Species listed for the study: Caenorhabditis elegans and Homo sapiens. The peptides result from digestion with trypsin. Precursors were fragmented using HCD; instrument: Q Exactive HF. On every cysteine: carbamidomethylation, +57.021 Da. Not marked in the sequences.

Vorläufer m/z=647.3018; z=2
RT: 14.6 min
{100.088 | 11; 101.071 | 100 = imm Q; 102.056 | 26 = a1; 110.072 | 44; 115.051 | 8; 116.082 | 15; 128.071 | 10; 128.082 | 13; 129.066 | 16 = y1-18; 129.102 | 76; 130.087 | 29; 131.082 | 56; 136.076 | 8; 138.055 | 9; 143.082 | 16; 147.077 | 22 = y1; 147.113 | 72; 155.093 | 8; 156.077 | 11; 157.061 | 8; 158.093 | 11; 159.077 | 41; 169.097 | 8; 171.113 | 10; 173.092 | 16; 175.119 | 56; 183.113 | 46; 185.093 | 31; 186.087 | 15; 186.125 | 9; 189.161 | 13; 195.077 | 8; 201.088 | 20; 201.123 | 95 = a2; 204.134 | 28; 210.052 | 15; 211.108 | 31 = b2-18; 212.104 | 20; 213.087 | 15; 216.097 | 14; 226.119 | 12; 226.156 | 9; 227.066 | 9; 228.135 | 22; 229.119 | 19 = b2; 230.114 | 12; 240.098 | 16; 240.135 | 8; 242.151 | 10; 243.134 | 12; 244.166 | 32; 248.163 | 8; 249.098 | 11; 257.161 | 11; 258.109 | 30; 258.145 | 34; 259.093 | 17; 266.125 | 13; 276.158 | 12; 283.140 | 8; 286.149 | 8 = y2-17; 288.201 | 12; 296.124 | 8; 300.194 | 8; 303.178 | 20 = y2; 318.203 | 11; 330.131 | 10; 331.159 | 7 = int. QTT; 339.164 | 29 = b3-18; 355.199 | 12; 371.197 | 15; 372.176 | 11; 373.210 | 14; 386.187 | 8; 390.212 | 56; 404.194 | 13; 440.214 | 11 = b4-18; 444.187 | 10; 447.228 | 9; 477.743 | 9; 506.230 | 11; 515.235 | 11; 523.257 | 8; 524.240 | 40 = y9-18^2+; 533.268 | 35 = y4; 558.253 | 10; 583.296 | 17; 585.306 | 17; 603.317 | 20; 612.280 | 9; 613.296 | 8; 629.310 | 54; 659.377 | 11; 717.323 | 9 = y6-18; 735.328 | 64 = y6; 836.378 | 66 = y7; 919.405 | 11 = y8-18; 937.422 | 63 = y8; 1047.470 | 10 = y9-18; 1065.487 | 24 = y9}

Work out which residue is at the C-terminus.
Q, that is, glutamine.

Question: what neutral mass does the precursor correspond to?
1292.589 Da, where the mass equals 2 times (m/z − 1.00728).

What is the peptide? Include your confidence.
EVQTTSDTERQ
ID confidence: high

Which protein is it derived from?
MARVEL domain-containing protein (drr-1, O02268, Caenorhabditis elegans), residues 146 to 156.

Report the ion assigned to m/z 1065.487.
At m/z 1065.487 the ion is y9, which denotes the last 9 residues (QTTSDTERQ), charge 1+.

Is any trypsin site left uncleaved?
Missed after R10; count 1.

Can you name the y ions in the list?
y1, y2, y4, y6, y7, y8 and y9.